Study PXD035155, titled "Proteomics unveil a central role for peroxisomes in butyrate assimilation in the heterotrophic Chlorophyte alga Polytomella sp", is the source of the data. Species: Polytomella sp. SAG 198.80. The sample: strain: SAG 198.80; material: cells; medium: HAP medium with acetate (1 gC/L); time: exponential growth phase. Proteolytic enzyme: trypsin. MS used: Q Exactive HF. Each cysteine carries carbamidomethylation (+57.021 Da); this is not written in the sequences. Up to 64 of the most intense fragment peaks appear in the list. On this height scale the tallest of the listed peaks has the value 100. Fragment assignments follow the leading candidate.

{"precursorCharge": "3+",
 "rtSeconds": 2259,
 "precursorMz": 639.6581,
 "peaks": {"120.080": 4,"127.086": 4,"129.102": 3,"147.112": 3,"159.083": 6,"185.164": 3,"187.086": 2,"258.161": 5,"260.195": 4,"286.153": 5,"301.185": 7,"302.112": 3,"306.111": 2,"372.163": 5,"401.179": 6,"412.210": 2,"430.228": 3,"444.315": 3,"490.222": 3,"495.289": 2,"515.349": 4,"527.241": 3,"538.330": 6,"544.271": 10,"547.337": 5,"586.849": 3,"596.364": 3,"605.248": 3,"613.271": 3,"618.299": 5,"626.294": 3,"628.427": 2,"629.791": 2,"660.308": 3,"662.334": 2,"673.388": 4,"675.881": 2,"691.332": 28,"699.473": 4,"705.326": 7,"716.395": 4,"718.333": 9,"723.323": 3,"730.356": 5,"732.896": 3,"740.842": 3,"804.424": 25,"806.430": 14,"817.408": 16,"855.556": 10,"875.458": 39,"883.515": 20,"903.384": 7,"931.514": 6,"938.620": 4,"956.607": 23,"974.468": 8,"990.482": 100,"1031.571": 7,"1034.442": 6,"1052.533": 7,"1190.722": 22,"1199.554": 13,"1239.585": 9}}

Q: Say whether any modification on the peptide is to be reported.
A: Yes, the following: oxidation on M3.

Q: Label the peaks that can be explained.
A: 147.112 = y1 | 260.195 = y2 | 444.315 = y4 | 515.349 = y5 | 628.427 = y6 | 699.473 = y7 | 855.556 = y9 | 956.607 = y10 | 547.337 = y11++ | 1190.722 = y12 | 675.881 = y13++ | 732.896 = y14++ | 806.430 = y15++ | 306.111 = b3 | 129.102 = y1-H2O | 538.330 = y11-H2O++ | 586.849 = y12-H2O++ | 120.080 = F immonium

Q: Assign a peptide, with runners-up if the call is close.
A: TGM(ox)FNCPHTGVALAALLK (near certain, 99%)

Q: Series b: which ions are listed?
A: b3.

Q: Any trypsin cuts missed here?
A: Count: 0.